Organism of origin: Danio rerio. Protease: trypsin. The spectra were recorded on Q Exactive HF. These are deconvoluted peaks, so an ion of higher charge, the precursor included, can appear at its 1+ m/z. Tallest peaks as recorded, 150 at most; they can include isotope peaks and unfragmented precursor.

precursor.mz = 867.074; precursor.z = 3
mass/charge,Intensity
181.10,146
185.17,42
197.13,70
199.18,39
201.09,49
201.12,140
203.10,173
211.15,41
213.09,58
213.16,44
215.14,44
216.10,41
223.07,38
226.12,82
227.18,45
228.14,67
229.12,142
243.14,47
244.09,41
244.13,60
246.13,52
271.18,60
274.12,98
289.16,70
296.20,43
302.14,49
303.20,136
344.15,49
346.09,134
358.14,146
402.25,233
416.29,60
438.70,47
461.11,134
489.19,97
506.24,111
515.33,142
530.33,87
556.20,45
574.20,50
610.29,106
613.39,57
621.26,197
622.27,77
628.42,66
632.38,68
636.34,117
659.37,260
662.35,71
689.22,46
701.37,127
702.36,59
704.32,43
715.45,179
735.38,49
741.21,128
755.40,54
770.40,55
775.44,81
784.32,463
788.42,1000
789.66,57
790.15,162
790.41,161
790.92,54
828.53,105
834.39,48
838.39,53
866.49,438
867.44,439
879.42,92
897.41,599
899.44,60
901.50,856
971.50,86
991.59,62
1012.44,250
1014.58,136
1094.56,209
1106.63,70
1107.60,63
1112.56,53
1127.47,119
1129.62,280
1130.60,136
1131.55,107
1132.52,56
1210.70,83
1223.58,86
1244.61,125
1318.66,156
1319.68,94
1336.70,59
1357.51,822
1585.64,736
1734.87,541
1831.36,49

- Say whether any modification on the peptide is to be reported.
  No.

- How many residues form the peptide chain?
  Residue count: 22.

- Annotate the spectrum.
  y3 = 303.20; y4 = 416.29; y5 = 530.33; y6 = 659.37; y7 = 788.42; y8 = 901.50; y9 = 1014.58; y10 = 1129.62; b4 = 506.24; b5 = 621.26; b6 = 784.32; b7 = 897.41; b8 = 1012.44; b9 = 1127.47; b11 = 1357.51; b13 = 1585.64; y7-H2O = 770.40; y16-H2O++ = 899.44; int(LI-CO) = 199.18; int(LD-CO) = 201.12; int(IE-CO) = 215.14; int(EN-CO) = 216.10; int(LI) = 227.18; int(NL) = 228.14; int(LD) = 229.12; int(IE) = 243.14; int(EN) = 244.09; int(LDD) = 344.15; int(DDD) = 346.09; int(DDDD) = 461.11

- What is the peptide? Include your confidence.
  RSFDDYLDDDDLDLIEENLGVK - 99%

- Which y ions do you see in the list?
  y3, y4, y5, y6, y7, y8, y9 and y10.

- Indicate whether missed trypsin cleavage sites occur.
  1 found, after R1.

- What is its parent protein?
  Transcription elongation factor SPT6 (supt6h, Q8UVK2), residues 89 to 110.

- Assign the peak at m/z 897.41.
  The peak at m/z 897.41 is assigned to b7, which represents the first 7 residues (RSFDDYL), charge 1+.